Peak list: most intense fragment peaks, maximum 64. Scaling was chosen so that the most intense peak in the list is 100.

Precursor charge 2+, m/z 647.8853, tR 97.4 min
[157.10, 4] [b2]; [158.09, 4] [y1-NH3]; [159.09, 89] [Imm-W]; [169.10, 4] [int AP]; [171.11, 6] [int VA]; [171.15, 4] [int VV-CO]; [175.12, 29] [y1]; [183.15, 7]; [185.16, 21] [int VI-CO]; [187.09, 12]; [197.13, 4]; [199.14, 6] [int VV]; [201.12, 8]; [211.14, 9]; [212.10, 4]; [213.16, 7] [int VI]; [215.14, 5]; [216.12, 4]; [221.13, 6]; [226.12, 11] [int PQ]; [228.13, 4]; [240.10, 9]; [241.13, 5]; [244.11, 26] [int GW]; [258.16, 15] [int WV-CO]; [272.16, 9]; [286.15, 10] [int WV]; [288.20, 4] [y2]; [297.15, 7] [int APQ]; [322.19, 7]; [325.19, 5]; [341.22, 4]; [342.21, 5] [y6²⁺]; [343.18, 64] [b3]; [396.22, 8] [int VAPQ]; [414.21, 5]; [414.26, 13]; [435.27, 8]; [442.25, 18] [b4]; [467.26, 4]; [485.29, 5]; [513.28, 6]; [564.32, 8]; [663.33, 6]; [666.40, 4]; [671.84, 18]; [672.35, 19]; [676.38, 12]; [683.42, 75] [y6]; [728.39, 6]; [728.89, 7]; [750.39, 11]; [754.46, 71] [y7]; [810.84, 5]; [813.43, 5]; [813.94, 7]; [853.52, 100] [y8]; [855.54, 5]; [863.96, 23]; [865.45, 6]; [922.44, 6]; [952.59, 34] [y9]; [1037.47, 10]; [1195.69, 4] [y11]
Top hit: VGWVVAPQAVIR
Certainty: 0.99
Modified residues: none
Calculated monoisotopic mass: 1293.7557 Da
Taxon: Ruegeria pomeroyi
Measured neutral mass: 1293.756 Da
Stretches of unproven order: P7-V10

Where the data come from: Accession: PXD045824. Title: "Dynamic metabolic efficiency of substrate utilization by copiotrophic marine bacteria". The study's record names Alteromonas macleodii and Ruegeria pomeroyi DSS-3. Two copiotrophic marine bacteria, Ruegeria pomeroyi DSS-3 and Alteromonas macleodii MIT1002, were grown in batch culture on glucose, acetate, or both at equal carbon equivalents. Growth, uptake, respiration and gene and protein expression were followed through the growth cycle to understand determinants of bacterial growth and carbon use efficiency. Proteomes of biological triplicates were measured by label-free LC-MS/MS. Recorded for this sample: strain: DSS-3; material: cells; medium: glucose + acetate. The proteins underwent trypsin digestion. Measured on Orbitrap Fusion.